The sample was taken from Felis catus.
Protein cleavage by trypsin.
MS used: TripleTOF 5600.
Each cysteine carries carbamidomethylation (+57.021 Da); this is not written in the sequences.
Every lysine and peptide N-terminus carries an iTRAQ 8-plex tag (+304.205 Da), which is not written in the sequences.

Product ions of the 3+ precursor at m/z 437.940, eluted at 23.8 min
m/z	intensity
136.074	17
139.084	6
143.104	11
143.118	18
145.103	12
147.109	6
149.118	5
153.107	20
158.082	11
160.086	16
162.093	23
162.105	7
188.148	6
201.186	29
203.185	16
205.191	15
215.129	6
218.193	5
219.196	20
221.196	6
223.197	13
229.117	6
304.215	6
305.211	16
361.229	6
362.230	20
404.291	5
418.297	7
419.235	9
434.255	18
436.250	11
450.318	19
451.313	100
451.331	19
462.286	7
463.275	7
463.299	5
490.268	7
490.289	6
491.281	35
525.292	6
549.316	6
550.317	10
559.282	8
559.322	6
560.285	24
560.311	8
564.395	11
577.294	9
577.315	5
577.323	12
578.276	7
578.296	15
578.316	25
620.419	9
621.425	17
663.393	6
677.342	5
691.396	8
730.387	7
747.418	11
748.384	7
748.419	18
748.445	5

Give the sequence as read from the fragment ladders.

At charge 3+, a precursor m/z of 437.940 gives a neutral mass of 1310.798 Da.

y ladder (C-terminus first), start = water + proton (19.018):
y1 451.313: +432.295 = K(+304.21)
y2 564.395: +113.082 = L/I
y3 621.425: +57.030 = G
Gap between the last y ion and the whole peptide (MH+): 690.38 = a stretch that the mass alone does not identify

Reading from the N-terminal end, the b series starts at a proton (1.007):
b1 362.230: +361.223 = G with the terminal +304.21
b2 491.281: +129.051 = E
b3 578.316: +87.035 = S
b4 691.396: +113.080 = L/I
b5 748.419: +57.023 = G
Last b ion to MH+ minus water: 545.38 = maybe K(+304.21) + L/I; order not shown

Matched peptide: GESLGIK. Calculated mass: 1310.802 Da. Telling L from I takes more than these masses.

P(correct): 0.98
Assigned peaks: 451.31 is y1; 564.40 is y2; 621.43 is y3; 362.23 is b1; 491.28 is b2; 578.32 is b3; 691.40 is b4; 748.42 is b5; 463.28 is a2; 550.32 is a3; 305.21 is tag ion